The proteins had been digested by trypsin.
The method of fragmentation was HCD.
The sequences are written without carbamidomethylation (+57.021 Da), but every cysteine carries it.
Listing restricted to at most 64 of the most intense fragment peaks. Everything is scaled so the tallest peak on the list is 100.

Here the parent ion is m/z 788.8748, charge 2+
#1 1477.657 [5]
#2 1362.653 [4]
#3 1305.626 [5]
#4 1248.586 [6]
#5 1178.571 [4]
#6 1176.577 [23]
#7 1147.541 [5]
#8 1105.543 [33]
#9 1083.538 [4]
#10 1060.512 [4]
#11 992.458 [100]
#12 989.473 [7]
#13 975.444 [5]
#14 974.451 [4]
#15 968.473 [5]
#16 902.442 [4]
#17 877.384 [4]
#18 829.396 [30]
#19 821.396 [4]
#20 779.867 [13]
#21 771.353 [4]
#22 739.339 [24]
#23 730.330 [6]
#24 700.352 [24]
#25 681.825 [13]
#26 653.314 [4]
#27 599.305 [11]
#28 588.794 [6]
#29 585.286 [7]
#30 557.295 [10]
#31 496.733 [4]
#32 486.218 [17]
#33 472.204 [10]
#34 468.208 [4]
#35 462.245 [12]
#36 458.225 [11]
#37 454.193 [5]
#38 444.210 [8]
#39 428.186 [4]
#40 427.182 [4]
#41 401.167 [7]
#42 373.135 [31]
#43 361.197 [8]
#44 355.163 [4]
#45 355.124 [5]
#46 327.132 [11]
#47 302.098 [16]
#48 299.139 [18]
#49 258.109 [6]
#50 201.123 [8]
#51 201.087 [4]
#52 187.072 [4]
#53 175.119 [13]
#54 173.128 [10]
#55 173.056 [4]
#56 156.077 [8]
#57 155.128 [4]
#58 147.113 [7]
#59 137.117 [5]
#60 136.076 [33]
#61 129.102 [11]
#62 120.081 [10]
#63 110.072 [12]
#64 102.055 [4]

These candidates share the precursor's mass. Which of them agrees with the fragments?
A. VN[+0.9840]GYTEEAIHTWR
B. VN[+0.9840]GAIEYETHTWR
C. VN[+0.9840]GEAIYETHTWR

C, that is, VN[+0.9840]GEAIYETHTWR. Counting the matched b and y ions gives 10 for A, 16 for B and 19 for C.

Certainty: very strong, 99%
Ions assigned: 175.119 is y1+; 361.197 is y2+; 462.245 is y3+; 599.305 is y4+; 700.352 is y5+; 829.396 is y6+; 992.458 is y7+; 496.733 is y7++; 1105.543 is y8+; 1176.577 is y9+; 588.794 is y9++; 1305.626 is y10+; 653.314 is y10++; 1362.653 is y11+; 681.825 is y11++; 739.339 is y12++; 401.167 is b4+; 472.204 is b5+; 585.286 is b6+; 974.451 is y7-H2O+; 454.193 is b5-H2O+; 444.210 is a5+; 557.295 is a6+; 779.867 is prec-H2O++; 173.056 is internal N[+0.9840]G; 187.072 is internal GE; 201.087 is internal EA; 258.109 is internal GEA; 302.098 is internal N[+0.9840]GE; 373.135 is internal N[+0.9840]GEA; 102.055 is immonium E; 110.072 is immonium H; 136.076 is immonium Y